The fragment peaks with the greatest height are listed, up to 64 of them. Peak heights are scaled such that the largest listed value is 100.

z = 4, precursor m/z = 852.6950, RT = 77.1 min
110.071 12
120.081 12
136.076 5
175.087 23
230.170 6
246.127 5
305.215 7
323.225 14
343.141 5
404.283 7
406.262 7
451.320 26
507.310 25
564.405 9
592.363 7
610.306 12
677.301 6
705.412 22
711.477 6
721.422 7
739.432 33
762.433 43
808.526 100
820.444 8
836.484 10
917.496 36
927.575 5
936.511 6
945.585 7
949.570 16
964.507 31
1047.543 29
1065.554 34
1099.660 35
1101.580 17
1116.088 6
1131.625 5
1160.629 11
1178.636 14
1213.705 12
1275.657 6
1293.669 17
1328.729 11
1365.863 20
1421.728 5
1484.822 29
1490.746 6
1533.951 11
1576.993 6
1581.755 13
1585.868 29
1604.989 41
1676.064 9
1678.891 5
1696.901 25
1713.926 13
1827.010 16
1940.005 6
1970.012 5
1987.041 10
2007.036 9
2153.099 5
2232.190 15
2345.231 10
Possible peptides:
1. [TMTpro]-TTPTGW[Oxidation]TLDQC[Carbamidomethyl]IQTGVDNPGHPFIK[TMTpro]: very likely
Formula: C139[13C]14H237N35[15N]4O46S | Calculated mass: 3406.7477 Da | Precursor error: +0.9 ppm | Explained intensity: 63% | Cleavages seen: 21 of 24 | Protein's organism: Rattus norvegicus | Measured neutral mass: 3406.751 Da | Order not fixed by the main ion series: P3-T4, G15-V16, P19-G20
Assignments: 451.32: y1; 564.41: y2; 711.48: y3; 808.53: y4; 945.59: y5; 1099.66: y7; 1213.71: y8; 1328.73: y9; 1484.82: y11; 1585.87: y12; 1713.93: y13; 1827.01: y14; 1987.04: y15; 406.26: b1; 507.31: b2; 705.41: b4; 762.43: b5; 964.51: b6; 1065.55: b7; 1178.64: b8; 1293.67: b9; 1421.73: b10; 1581.76: b11; 1696.90: y13-NH3; 1970.01: y15-NH3; 1047.54: b7-H2O; 1160.63: b8-H2O; 1275.66: b9-H2O; 936.51: a6; 110.07: immonium H; 120.08: immonium F; 305.22: whole tag

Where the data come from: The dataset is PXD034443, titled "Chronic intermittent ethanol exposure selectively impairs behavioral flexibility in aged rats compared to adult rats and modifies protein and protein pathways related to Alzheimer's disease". The biological source of the sample is Rattus norvegicus. Digested with trypsin. The peptides were measured on Q Exactive HF.